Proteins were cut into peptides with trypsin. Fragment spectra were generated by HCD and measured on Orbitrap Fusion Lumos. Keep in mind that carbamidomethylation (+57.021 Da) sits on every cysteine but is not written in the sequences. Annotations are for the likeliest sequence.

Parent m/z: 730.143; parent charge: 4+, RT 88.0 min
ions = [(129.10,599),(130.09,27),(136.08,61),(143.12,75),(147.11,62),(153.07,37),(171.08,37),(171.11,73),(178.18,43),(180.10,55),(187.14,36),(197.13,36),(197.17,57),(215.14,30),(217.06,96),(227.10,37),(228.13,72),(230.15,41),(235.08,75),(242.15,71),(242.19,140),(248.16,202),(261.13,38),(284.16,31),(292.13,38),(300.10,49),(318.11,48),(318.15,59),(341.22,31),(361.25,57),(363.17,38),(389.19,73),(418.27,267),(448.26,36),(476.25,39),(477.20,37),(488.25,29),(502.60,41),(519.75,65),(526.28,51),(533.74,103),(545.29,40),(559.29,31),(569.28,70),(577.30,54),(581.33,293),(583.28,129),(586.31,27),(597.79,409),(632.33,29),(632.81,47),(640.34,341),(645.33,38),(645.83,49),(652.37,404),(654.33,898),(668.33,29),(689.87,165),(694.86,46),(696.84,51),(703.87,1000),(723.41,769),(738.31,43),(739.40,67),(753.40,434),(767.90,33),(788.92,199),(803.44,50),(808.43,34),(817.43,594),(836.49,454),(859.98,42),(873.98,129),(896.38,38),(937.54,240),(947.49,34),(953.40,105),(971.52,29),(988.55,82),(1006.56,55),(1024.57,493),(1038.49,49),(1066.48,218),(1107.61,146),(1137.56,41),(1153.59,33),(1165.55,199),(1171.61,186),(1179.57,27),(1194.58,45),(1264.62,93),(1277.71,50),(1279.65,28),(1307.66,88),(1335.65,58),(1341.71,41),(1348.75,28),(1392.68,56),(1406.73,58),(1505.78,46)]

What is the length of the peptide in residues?
Residues: 29.

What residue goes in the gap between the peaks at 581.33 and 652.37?
The distance between the peaks is 71.04, which fits the residue mass of alanine (A), 71.04.

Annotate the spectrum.
147.11 [y1 +K], 248.16 [y2 +T], 361.25 [y3 +L], 418.27 [y4 +G], 581.33 [y5 +Y], 652.37 [y6 +A], 723.41 [y7 +A], 836.49 [y8 +L], 937.54 [y9 +T], 1024.57 [y10 +S], 1171.61 [y11 +M[+15.9949]], 586.31 [y11^2], 1341.71 [y13 +GL], 242.19 [b2 +KL], 1137.56 [b11], 569.28 [b11^2], 1194.58 [b12 +G], 597.79 [b12^2], 1307.66 [b13 +L], 654.33 [b13^2], 1406.73 [b14 +V], 703.87 [b14^2], 753.40 [b15^2 +V], 502.60 [b15^3], 788.92 [b16^2 +A], 526.28 [b16^3], 817.43 [b17^2 +G], 545.29 [b17^3], 873.98 [b18^2 +L], 947.49 [b19^2 +M[+15.9949]], 129.10 [y1-18], 130.09 [y1-17], 230.15 [y2-18], 1006.56 [y10-18], 1107.61 [y11-64], 1153.59 [y11-18], 577.30 [y11-18^2], 1277.71 [y13-64], 1348.75 [y14-64], 645.33 [b13-18^2], 645.83 [b13-17^2], 694.86 [b14-18^2], 808.43 [b17-18^2], 143.12 [internal GL-28], 171.11 [internal GL], 187.14 [internal TL-28], 197.13 [internal TL-18], 215.14 [internal TL], 217.06 [internal M[+15.9949]S-18], 227.10 [internal PE], 228.13 [internal VAG], 235.08 [internal M[+15.9949]S], 242.15 [internal AGL], 261.13 [internal LM[+15.9949]], 292.13 [internal AYG], 318.15 [internal GLM[+15.9949]], 341.22 [internal AGLV], 363.17 [internal AAYG], 389.19 [internal AGLM[+15.9949]], 136.08 [imm(Y)]

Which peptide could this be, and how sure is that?
KLPETGTHDSAGLVVAGLM[+15.9949]STLAAYGLTK
Confidence in the match: confident, 99%

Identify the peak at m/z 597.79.
You are looking at b12^2 at m/z 597.79, which corresponds to the first 12 residues (KLPETGTHDSAG), charge 2+.

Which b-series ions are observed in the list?
b2, b11, b12, b13, b14, b15, b16, b17, b18 and b19.

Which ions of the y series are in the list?
y1, y2, y3, y4, y5, y6, y7, y8, y9, y10, y11 and y13.